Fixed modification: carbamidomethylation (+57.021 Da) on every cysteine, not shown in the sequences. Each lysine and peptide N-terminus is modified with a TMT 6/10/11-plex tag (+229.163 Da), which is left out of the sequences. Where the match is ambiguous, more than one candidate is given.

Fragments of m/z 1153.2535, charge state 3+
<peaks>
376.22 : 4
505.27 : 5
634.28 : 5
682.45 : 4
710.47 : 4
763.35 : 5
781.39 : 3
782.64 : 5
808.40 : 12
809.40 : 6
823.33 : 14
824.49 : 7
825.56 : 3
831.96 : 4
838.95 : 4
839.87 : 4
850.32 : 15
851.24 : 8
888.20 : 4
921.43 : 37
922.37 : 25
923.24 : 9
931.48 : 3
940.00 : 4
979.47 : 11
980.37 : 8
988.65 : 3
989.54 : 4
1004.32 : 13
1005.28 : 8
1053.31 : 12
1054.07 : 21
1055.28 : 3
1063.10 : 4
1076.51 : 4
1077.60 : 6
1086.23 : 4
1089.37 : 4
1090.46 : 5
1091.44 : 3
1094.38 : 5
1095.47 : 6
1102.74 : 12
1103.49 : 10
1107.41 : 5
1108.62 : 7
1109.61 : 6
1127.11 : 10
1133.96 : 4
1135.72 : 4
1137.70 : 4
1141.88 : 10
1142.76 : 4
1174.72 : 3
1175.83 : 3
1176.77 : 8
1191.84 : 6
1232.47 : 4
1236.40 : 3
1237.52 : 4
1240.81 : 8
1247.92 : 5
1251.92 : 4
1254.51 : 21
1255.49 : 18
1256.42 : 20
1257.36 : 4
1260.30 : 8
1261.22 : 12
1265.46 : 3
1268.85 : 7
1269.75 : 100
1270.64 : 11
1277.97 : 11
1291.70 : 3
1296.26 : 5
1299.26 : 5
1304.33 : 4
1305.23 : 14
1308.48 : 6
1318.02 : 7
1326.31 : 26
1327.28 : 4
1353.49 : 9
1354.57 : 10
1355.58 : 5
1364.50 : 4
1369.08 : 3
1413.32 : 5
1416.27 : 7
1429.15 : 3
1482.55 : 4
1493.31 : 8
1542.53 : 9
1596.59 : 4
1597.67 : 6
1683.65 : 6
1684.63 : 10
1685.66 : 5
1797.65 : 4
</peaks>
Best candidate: RAS[Phospho]AILPGVLGSETLSNEVFQESEEEK
Chance of being right: 0.60
Other possibilities: RASAILPGVLGS[Phospho]ETLSNEVFQESEEEK - 0.20; RASAILPGVLGSET[Phospho]LSNEVFQESEEEK - 0.15
The peaks do not settle the modification site.
Protein match: Protein Niban 1 (NIBAN1, Q9BZQ8); Protein positions: 600-626; Neutral mass: 3456.739 Da
Fragment assignments for the leading candidate: y1 +K = 376.22, y2 +E = 505.27, y3 +E = 634.28, y4 +E = 763.35, y5 +S = 850.32, y6 +E = 979.47, y7 +Q = 1107.41, y8 +F = 1254.51, y9 +V = 1353.49, y10 +E = 1482.55, y11 +N = 1596.59, y12 +S = 1683.65, b5 = 808.40, b6 +L = 921.43, b9 +PGV = 1174.72, b16^2 = 931.48, b17^2 +N = 988.65, b19^2 +EV = 1102.74, y7-NH3 = 1090.46, y8-NH3 = 1237.52, b5-H3PO4 = 710.47, b9-H3PO4 = 1076.51, b14-H3PO4^2 = 782.64, b15-H3PO4^2 = 838.95, b17-H3PO4^2 = 940.00, b18-H3PO4^2 = 1004.32, b19-H3PO4^2 = 1054.07, b20-H3PO4^2 = 1127.11, b23-H3PO4^2 = 1299.26, b6-H3PO4 or b14-NH3^2 = 823.33, b5 13C = 809.40, y5 13C = 851.24, b6 13C = 922.37, y6 13C = 980.37, y7-NH3 13C = 1091.44, y8 13C = 1255.49

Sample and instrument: In terms of species, the sample is from Homo sapiens. Experimental condition: material: liver biopsy; clinical group: chronic hepatitis C virus infection; treatment: before and after direct-acting antiviral therapy mixed in TMT plex. These spectra were measured on Orbitrap Fusion. Fragments were measured at unit resolution, so match them within 0.5 m/z.